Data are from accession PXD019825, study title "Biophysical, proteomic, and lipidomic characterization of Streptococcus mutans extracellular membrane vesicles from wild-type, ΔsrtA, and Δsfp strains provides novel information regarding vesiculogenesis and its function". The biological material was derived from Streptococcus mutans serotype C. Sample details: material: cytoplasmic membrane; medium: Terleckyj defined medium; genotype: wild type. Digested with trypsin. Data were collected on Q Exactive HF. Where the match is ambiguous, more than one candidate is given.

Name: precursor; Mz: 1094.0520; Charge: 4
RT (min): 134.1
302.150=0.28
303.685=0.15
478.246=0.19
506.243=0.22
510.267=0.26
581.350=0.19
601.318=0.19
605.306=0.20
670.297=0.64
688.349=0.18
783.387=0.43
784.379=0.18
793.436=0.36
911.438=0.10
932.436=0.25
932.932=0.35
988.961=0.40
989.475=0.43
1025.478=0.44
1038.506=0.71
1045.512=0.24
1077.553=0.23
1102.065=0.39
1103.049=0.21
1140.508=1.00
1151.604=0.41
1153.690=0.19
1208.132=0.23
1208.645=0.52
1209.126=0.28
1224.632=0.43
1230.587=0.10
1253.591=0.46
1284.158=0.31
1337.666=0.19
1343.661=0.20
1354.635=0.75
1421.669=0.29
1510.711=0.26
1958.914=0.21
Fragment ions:
510.27 y4
670.30 y5
783.39 y6
911.44 y7
1025.48 y8
1140.51 y9
1253.59 y10
1354.64 y11
1510.71 y13
1958.91 y17
1045.51 b18²⁺
1102.07 b19²⁺
1151.60 b20²⁺
1208.13 b21²⁺
1077.55 y19-NH3²⁺
302.15 PGF internal
605.31 PGFFGV internal
Best candidate: IIPSSYDKLEELRDSDEVLVIPGFFGVTIDNQIC[+57.0215]TFSR - fairly confident
Modifications: carbamidomethylation on C34 | Chemical formula: C196H306N48O63S | Monoisotopic mass: 4372.1937 Da | Precursor error: -3.4 ppm | Intensity explained: 50% | Backbone bonds with an ion: 13 of 37 | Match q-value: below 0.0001 | Protein match: Aspartokinase (IGS65_000050, A0AAX1K2Q1) | Position in protein: 159-196 | Species: Streptococcus mutans